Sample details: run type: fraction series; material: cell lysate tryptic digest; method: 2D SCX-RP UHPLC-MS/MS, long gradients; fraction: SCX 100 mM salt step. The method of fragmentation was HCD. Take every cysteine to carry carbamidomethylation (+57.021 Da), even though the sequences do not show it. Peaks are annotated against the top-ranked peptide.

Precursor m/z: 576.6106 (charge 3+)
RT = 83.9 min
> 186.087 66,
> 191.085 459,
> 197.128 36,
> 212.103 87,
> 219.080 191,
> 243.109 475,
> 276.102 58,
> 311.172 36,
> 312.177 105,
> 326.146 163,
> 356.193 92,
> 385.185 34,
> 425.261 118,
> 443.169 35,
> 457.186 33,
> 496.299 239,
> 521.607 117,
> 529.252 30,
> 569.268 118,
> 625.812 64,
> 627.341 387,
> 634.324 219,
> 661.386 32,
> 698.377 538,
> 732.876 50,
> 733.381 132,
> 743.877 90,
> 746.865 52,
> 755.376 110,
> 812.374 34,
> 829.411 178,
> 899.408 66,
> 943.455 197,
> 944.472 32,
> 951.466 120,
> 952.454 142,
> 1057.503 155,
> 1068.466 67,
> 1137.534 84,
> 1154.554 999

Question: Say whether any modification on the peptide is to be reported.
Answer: No.

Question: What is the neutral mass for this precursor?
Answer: It is 1726.810 Da, since (m/z − 1.00728) × 3 gives that value.

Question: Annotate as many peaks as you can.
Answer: y2+ +HR at 312.177; y3+ +L at 425.261; y4+ +A at 496.299; y5+ +M at 627.341; y6+ +A at 698.377; y7+ +M at 829.411; y8+ +N at 943.455; y9+ +N at 1057.503; y9++ at 529.252; y10+ +P at 1154.554; y11++ +L at 634.324; y14++ +GGQ at 755.376; b2+ +SM at 219.080; b3+ +G at 276.102; b9+ at 899.408; y10-NH3+ at 1137.534; y10-NH3++ at 569.268; y11-NH3++ at 625.812; y14-NH3++ at 746.865; y15-NH3++ at 812.374; b5-H2O+ at 443.169; a2+ at 191.085; GQ internal at 186.087; PN internal at 212.103; GGQ internal at 243.109; PNN internal at 326.146; GGQL internal at 356.193; PNNM internal at 457.186

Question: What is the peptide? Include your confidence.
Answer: SMGGQLPNNMAMALHR
Confidence: very strong, 99%

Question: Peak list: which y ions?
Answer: y2, y3, y4, y5, y6, y7, y8, y9, y10, y11 and y14.

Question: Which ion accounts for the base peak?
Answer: m/z 1154.554 is due to y10+, that is, the last 10 residues (PNNMAMALHR), charge 1+.